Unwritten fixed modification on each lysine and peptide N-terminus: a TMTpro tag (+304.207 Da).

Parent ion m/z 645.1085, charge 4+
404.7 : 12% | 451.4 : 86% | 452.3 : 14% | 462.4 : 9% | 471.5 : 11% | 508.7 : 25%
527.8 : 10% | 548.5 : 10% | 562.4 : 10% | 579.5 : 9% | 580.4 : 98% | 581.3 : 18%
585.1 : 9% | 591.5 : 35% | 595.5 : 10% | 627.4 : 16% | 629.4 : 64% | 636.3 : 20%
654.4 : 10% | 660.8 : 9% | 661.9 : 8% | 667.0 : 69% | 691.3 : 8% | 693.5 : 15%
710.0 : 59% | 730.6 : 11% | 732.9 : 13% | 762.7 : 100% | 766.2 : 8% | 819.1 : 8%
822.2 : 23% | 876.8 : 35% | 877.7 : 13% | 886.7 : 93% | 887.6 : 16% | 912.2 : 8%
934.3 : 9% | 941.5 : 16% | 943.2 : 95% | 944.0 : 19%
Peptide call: AFMTADLPNELIELLEK plus a sodium ion in place of a proton (+21.982 Da), site not determined
ID confidence: 90%
Neutral mass: 2576.405 Da
Peaks accounted for:
- 451.4: y1
- 580.4: y2
- 693.5: y3
- 762.7: y10^2+
- 819.1: y11^2+
- 876.8: y12^2+
- 912.2: y13^2+
- 654.4: b3
- 941.5: b6
- 822.2: b12^2+
- 886.7: b13^2+
- 943.2: b14^2+
- 562.4: y2-H2O
- 934.3: b14-H2O^2+
- 452.3: y1 M+1
- 581.3: y2 M+1

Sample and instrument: The sample was prepared from Homo sapiens. HEK293T cells were subjected to Torin1 treatment or withdrawal of single amino acids, and newly synthesized proteins were labelled with azidohomoalanine, enriched on streptavidin and quantified by TMTpro 16plex. Experimental condition: strain: HEK293T; material: cultured cells; extract: AHA-labelled newly synthesized proteins, streptavidin enrichment. Proteins were proteolysed with trypsin. Note that the data were acquired on Orbitrap Fusion Lumos with CID fragmentation. Expect fragment mass errors of up to 0.5 m/z.